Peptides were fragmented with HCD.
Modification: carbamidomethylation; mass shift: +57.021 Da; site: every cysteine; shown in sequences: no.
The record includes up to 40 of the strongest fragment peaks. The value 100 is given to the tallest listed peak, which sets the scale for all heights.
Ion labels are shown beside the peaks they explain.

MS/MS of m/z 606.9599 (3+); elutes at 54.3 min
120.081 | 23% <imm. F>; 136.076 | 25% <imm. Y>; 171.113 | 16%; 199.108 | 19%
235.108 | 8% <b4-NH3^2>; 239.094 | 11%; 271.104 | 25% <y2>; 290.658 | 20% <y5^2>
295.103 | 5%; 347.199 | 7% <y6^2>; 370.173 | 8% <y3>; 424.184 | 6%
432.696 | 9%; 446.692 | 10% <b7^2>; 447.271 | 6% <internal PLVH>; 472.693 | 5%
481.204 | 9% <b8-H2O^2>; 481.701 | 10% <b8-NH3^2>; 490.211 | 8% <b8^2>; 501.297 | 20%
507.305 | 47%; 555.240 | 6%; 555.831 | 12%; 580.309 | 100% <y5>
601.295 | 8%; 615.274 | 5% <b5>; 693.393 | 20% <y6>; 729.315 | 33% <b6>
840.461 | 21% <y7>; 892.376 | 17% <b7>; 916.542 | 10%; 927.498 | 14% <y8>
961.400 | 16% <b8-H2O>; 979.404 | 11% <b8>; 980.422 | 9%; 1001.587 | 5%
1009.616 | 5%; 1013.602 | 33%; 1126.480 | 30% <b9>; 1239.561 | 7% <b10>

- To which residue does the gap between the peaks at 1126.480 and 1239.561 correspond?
  The spacing of 113.081 matches leucine or isoleucine (L/I), whose residue mass is 113.084.

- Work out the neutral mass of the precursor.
  The expression (m/z − 1.00728) × 3 evaluates to 1817.858 Da.

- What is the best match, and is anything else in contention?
  AREEENYSFLPLVHN(deam) - 99%